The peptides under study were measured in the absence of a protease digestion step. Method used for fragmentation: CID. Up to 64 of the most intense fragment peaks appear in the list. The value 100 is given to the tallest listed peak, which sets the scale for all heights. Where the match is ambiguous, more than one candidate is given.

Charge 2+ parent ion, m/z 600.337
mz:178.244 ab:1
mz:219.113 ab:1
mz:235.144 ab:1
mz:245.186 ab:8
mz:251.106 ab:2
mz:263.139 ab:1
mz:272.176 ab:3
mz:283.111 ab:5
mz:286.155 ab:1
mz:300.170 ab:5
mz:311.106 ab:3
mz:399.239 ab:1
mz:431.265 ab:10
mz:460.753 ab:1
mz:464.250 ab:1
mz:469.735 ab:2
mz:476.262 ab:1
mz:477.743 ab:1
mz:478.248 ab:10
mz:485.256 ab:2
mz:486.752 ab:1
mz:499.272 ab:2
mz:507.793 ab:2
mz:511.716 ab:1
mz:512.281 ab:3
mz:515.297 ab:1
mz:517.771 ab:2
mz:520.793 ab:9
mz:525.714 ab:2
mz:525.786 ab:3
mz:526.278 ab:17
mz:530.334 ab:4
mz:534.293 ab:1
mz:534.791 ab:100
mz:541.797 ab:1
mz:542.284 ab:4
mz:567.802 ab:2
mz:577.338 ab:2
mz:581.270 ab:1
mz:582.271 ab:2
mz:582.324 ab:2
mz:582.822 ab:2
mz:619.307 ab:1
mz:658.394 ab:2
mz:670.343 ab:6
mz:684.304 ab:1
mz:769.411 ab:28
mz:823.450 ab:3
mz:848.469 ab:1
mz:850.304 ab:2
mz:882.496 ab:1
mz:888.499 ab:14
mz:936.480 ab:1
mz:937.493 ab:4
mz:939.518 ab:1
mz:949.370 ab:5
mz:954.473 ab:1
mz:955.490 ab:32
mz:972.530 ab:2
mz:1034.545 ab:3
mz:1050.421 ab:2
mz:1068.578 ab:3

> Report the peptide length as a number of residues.
9 residues long.

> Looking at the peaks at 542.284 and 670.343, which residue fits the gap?
Delta = 128.059; match: glutamine (Q) (residue mass 128.059).

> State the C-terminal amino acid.
Leucine or isoleucine, symbol L/I.

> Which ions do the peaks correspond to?
- y_2, 245.19
- y_3, 431.27
- y_4, 530.33
- y_5, 658.39
- y_7, 972.53
- b_4, 542.28
- b_5, 670.34
- b_6, 769.41
- b_7, 955.49
- b_7++, 478.25
- b_8, 1068.58
- b_8++, 534.79
- b_7-NH3++, 469.74
- b_8-H2O++, 525.79
- b_8-NH3++, 526.28
- internal WL-CO, 272.18
- internal VW, 286.16
- internal WL, 300.17
- internal VWL, 399.24

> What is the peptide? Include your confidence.
ARWQQVWLL, high, 99%

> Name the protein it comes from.
Microtubule-actin cross-linking factor 1, isoforms 6/7 (MACF1, O94854), residues 3121 to 3129.

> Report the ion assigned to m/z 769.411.
The peak at m/z 769.411 belongs to b_6, i.e. the first 6 residues (ARWQQV), charge 1+.

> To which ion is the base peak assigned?
The ion observed at m/z 534.791 is b_8++. It represents the first 8 residues (ARWQQVWL), charge 2+.

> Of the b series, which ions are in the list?
b4, b5, b6, b7 and b8.